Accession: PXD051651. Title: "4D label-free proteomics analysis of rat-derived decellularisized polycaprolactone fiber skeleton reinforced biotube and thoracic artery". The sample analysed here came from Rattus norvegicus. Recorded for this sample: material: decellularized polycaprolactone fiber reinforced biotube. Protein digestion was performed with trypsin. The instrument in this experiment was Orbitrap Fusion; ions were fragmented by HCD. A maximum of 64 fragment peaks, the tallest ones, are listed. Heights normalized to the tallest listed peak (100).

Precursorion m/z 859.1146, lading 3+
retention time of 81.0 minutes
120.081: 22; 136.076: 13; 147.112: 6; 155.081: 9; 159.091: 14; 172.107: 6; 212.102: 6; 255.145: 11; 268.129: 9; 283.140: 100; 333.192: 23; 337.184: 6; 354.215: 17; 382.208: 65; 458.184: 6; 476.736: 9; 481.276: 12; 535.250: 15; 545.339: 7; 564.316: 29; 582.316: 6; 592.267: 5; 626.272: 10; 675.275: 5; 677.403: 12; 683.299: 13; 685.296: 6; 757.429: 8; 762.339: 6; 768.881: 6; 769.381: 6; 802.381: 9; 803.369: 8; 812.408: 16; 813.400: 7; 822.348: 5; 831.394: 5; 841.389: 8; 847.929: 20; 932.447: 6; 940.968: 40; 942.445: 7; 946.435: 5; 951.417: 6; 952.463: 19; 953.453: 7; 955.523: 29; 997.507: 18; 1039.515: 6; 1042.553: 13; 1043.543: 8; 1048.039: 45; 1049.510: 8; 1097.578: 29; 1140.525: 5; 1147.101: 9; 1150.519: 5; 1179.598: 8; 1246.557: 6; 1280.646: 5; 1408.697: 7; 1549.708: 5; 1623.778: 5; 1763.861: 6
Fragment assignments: 147.112 is y_1+, 333.192 is y_2+, 545.339 is y_4+, 955.523 is y_8+, 1042.553 is y_9+, 1179.598 is y_10+, 1280.646 is y_11+, 812.408 is y_16++, 847.929 is y_17++, 940.968 is y_18++, 997.507 is y_19++, 1048.039 is y_20++, 1097.578 is y_21++, 1147.101 is y_22++, 155.081 is b_2+, 283.140 is b_3+, 382.208 is b_4+, 481.276 is b_5+, 582.316 is b_6+, 932.447 is y_18-NH3++, 1039.515 is y_20-NH3++, 564.316 is b_6-H2O+, 677.403 is b_7-H2O+, 255.145 is a_3+, 354.215 is a_4+, 159.091 is imm(W)
Rank 1: (+26.02)-AGQVVTIWASGAGATHSPPTDLVWK
How sure: very likely, 85%
Other possibilities: nothing close
Modified residues: an acetaldehyde adduct on the N-terminus
Monoisotopic mass: 2574.3231 Da
Precursor error: -0.4 ppm
Backbone bonds with an ion: 15 of 24
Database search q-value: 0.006
Measured neutral mass: 2574.322 Da
Order not fixed by the main ion series: A1-G2, S10-A14, P18-D21, L22-V23